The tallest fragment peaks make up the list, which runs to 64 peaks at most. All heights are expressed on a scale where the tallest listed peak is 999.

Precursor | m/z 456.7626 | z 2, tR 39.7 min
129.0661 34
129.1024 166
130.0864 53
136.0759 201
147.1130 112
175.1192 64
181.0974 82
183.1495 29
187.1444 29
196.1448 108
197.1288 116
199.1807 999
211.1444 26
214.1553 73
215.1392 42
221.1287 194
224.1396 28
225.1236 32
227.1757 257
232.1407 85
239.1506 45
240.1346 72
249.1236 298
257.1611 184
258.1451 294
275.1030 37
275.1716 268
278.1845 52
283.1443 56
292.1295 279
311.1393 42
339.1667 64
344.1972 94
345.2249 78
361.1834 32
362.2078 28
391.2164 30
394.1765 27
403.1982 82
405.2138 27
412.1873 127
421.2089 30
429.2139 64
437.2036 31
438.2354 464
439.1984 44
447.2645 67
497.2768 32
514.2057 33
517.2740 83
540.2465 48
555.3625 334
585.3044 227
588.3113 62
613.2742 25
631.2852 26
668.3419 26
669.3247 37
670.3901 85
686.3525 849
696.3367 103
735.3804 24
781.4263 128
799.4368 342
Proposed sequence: ILTFYQK
Assignment confidence: 99%
Formula: C45H69N9O11
Calculated monoisotopic mass: 911.5117 Da
Matched intensity: 75%
Bond coverage: 6 of 6
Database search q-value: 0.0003
Order not shown by the fragments: none
Annotated peaks:
147.1130 y1
275.1716 y2
438.2354 y3
585.3044 y4
686.3525 y5
799.4368 y6
227.1757 b2
129.1024 y1-H2O
130.0864 y1-NH3
257.1611 y2-H2O
258.1451 y2-NH3
421.2089 y3-NH3
668.3419 y5-H2O
669.3247 y5-NH3
781.4263 y6-H2O
391.2164 y6-H2O 2+
199.1807 a2
187.1444 int LT-CO
197.1288 int LT-H2O
215.1392 int LT
221.1287 int TF-CO
249.1236 int TF
283.1443 int FY-CO
292.1295 int YQ
311.1393 int FY
344.1972 int LTF-H2O
362.2078 int LTF
394.1765 int TFY-H2O
412.1873 int TFY
439.1984 int FYQ
540.2465 int TFYQ
136.0759 Imm-Y

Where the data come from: Organisms in this study: Sulfurospirillum multivorans and Sulfurospirillum cavolei NBRC 109482. Recorded for this sample: material: cells; extract: crude extract, short SDS gel cleanup. Enzymatic digestion was performed using trypsin. The mass spectrometer used was Orbitrap Fusion, with HCD as the fragmentation method.